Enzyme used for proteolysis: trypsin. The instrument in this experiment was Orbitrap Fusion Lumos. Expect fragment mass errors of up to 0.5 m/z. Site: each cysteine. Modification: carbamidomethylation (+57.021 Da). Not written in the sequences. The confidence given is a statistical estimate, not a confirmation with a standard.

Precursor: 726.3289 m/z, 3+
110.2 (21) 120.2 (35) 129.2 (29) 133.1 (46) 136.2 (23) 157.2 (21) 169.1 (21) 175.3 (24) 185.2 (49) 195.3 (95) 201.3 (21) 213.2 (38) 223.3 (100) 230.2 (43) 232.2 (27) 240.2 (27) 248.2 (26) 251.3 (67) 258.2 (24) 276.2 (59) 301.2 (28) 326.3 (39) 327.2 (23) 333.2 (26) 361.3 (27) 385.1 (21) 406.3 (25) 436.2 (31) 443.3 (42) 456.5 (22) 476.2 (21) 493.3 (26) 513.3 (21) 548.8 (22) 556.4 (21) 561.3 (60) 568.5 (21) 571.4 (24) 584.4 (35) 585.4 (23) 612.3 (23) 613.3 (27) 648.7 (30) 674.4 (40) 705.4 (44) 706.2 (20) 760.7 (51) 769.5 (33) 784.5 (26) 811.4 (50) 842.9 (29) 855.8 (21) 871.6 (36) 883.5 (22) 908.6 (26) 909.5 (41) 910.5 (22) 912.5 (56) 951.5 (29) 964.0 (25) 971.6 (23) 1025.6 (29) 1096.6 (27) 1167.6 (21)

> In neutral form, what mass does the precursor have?
The neutral mass is 2175.965 Da, from (m/z − 1.00728) × 3.

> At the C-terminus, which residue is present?
That is arginine (R).

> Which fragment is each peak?
y1+ 175.3; y2+ 232.2; y3+ 361.3; y5+ 561.3; y6+ 674.4; y7+ 811.4; y7++ 406.3; y8+ 912.5; y9+ 1025.6; y10+ 1096.6; y10++ 548.8; y11+ 1167.6; y11++ 584.4; y12++ 648.7; y13++ 705.4; y14++ 769.5; y15++ 842.9; y16++ 871.6; y17++ 951.5; b2+ 276.2; b3+ 436.2; b4+ 493.3; y1-H2O+ 157.2; b2-H2O+ 258.2; a1+ 133.1; a2+ 248.2; a5+ 612.3; y9++ or y14+++ 513.3; immonium H 110.2; immonium F 120.2

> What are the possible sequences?
CDCGFQLEAALTHIAEEGR (99%)

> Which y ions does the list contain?
y1, y2, y3, y5, y6, y7, y8, y9, y10, y11, y12, y13, y14, y15, y16 and y17.

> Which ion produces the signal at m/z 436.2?
m/z: 436.2 | Ion: b3+ | Description: the first 3 residues (CDC), charge 1+

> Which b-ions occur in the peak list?
b2, b3 and b4.